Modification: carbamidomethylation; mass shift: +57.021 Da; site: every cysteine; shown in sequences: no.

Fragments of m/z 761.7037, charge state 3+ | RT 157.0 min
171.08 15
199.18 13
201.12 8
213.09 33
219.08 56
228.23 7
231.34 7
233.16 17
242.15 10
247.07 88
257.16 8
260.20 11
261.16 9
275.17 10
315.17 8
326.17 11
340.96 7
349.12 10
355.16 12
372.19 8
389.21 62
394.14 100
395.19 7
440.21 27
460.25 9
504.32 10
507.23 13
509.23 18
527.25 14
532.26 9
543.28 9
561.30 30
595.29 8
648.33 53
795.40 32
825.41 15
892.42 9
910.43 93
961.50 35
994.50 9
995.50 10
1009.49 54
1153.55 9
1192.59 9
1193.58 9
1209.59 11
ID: DMFLQPDLNSLVDFSTANQK
ID confidence: 99%
Monoisotopic mass: 2282.0889 Da | Error: +0.2 ppm | Explained intensity: 76% | Cleavages seen: 11 of 19 | Protein match: Myb-binding protein 1A (Mybbp1a, Q7TPV4) | Neutral mass: 2282.089 Da | Order taken from the database: D1-M2, Q5-L11, Q19-K20
Ions assigned:
275.17: y2
389.21: y3
460.25: y4
561.30: y5
648.33: y6
795.40: y7
910.43: y8
1009.49: y9
247.07: b2
394.14: b3
507.23: b4
257.16: y2-H2O
892.42: y8-H2O
1192.59: y11-NH3
219.08: a2
201.12: int SL
213.09: int PD
233.16: int FL-CO
242.15: int LQ
261.16: int FL
315.17: int LNS
326.17: int PDL
440.21: int PDLN
527.25: int PDLNS
1193.58: y11-NH3 isotope

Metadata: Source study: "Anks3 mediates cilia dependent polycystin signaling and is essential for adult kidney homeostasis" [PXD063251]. The material is from Mus musculus. Anti-Anks3 immunoprecipitation with Protein G magnetic beads; SDS-PAGE, 75 kDa band excised, in-gel reduction, alkylation and trypsin digestion; nanoACQUITY C18 nanoLC, Orbitrap HCD MS/MS, label-free quantitation, triplicate injections. Protein cleavage by trypsin. Which instrument? Q Exactive Plus.